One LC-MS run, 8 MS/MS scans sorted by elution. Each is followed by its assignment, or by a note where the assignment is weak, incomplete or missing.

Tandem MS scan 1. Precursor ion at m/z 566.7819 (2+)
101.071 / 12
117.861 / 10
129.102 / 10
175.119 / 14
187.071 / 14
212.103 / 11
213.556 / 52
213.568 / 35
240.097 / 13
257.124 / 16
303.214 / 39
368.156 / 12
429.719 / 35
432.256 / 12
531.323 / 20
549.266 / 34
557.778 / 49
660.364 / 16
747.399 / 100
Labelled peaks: {"747.399": "y6", "557.778": "p-H2O++", "303.214": "y2", "429.719": "y7-NH3++", "531.323": "y4", "257.124": "int. GAQ", "660.364": "y5", "187.071": "b2", "175.119": "y1", "240.097": "b3-H2O", "101.071": "imm(Q)", "432.256": "y3", "368.156": "b4-H2O"}
Top hit: EGAQSEVEKR (firm)
Molecular formula: C45H77N15O19
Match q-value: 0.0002
Protein's organism: Mus musculus
Order not fixed by the main ion series: E1-G2, A3-Q4

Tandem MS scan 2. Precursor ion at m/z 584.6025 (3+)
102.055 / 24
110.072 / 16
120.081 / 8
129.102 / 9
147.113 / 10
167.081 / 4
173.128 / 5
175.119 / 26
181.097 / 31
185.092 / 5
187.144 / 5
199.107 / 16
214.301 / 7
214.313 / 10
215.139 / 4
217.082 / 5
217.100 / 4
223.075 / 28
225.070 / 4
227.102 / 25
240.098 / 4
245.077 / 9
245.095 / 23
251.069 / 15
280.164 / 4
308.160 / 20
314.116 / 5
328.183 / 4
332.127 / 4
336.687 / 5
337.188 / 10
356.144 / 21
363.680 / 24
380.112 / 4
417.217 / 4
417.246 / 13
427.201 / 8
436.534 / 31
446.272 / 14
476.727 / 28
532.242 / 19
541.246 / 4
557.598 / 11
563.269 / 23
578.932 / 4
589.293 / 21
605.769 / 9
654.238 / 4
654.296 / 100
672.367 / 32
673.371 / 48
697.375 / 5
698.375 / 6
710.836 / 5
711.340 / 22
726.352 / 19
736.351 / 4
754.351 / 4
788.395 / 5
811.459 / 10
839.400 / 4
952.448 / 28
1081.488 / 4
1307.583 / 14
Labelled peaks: {"654.296": "y11++", "181.097": "b2-CH4SO", "952.448": "y8", "476.727": "y8++", "175.119": "y1", "227.102": "int. PE", "102.055": "imm(E)", "363.680": "y6++", "563.269": "p-CH4SO+++", "245.095": "b2", "589.293": "y5", "356.144": "int. PEE", "726.352": "y6", "532.242": "y9-H2O++", "110.072": "imm(H)", "199.107": "int. PE-CO", "1307.583": "y11", "417.246": "y3", "605.769": "y10++", "427.201": "b4-H2O", "314.116": "b3-H2O", "185.092": "int. PS", "710.836": "y12++", "736.351": "b7-CH4SO", "167.081": "int. PS-H2O", "217.100": "a2", "1081.488": "y9", "332.127": "b3", "754.351": "y13++", "541.246": "y9++"}
Top hit: M(+15.99)PSIPEEPEHGDLER (firm)
Molecular formula: C73H114N20O28S
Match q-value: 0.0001
Protein's organism: Mus musculus
Order not fixed by the main ion series: M1-P2, P8-E9, G11-D12, L13-E14

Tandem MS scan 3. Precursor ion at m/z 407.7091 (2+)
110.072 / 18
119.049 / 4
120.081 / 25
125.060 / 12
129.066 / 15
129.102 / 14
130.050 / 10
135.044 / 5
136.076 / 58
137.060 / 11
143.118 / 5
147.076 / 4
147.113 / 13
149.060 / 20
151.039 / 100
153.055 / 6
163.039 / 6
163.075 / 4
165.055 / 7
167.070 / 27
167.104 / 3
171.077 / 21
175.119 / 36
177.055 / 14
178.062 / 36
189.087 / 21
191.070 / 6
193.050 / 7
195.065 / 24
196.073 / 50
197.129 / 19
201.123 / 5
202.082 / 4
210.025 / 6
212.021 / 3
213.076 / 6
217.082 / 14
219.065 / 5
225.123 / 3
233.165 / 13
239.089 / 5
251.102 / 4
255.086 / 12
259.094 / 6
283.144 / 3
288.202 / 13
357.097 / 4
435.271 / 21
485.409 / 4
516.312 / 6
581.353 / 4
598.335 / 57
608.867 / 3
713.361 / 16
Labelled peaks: no ion series assigned
Top hit: no reliable match

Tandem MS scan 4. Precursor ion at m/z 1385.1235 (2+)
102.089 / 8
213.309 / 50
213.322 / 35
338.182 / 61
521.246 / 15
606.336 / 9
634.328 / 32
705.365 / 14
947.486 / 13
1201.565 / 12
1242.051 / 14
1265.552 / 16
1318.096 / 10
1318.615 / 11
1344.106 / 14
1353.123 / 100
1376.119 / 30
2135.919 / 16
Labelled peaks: {"1353.123": "p-CH4SO++", "338.182": "y2", "634.328": "b7", "1376.119": "p-H2O++", "2135.919": "y18", "1265.552": "y11", "521.246": "b6", "1242.051": "y21++", "705.365": "b8", "947.486": "b10", "606.336": "a7"}
Top hit: AAGSPHLALEFC(+57.02)SYPSSM(+15.99)SGHIDYR (good)
Molecular formula: C120H177N33O39S2
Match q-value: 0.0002
Protein's organism: Mus musculus
Order not fixed by the main ion series: A1-S4, P5-H6, L9-E10, F11-Y14, P15-D23, Y24-R25

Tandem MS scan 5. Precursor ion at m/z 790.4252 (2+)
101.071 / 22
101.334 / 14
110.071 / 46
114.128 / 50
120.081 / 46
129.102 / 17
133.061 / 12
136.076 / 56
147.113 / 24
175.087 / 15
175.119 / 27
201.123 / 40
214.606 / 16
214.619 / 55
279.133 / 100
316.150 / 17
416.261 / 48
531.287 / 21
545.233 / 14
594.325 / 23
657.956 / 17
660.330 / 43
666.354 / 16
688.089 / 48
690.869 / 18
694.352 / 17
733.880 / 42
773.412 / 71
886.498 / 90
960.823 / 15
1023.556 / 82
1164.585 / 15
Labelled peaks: no ion series assigned
Top hit: no peptide assigned

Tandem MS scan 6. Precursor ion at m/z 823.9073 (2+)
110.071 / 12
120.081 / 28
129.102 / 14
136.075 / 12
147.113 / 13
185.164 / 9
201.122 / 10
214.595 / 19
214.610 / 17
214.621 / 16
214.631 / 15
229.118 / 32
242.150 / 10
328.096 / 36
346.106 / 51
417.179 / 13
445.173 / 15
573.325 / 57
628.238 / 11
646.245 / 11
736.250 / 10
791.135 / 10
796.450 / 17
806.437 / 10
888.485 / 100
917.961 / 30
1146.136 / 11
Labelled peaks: {"888.485": "y8", "573.325": "y5", "346.106": "b3", "328.096": "b3-H2O", "229.118": "int. DI", "120.081": "imm(F)", "445.173": "b4", "129.102": "y1-H2O", "147.113": "y1", "417.179": "a4", "628.238": "b6-H2O", "646.245": "b6", "201.122": "int. SL"}
Top hit: (-17.03)-QSM(+15.99)VNSLPAFPTDIK (good)
Molecular formula: C73H115N17O24S
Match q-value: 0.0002
Order not fixed by the main ion series: Q1-M3, N5-S6, P8-F10, P11-I14

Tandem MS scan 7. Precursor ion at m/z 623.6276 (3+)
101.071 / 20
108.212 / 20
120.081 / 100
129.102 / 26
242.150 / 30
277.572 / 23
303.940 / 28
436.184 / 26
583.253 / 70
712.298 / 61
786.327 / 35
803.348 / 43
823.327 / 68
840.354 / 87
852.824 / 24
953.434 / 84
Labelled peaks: {"120.081": "imm(F)", "840.354": "y6", "953.434": "y7", "583.253": "y4", "823.327": "y6-NH3", "712.298": "y5", "803.348": "b7", "786.327": "b7-NH3", "242.150": "int. LQ", "129.102": "y1-H2O", "436.184": "y3", "101.071": "imm(Q)"}
Top hit: VC(+57.02)NVC(+57.02)LGILQEFC(+57.02)EK (good)
Molecular formula: C79H129N21O25S3
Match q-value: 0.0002
Protein's organism: Mus musculus
Order not fixed by the main ion series: V1-G7, C13-K15

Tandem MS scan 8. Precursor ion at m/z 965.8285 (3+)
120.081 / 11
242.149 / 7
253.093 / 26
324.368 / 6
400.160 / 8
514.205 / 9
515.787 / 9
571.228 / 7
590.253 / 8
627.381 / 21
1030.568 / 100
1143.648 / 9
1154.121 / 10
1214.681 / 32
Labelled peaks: no ion series assigned
Top hit: no confident match

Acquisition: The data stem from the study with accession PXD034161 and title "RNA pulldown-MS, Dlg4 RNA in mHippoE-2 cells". Biological source: Mus musculus. The study seeks RNA-binding proteins that prefer m6A-modified RNA, using a biotinylated RNA bait from a known m6A site in the Dlg4 (PSD-95) mRNA 3'-UTR. Lysates of a mouse hippocampal cell line were pulled down with m6A-RNA, unmodified A-RNA or no RNA, and the eluates were compared by proteomics. Conditions of this sample: strain: mHippoE-2; material: hippocampal cell line lysate; extract: RNA pulldown, streptavidin-agarose, biotin elution. Proteolytic enzyme: trypsin. What were the spectra measured on? Q Exactive HF.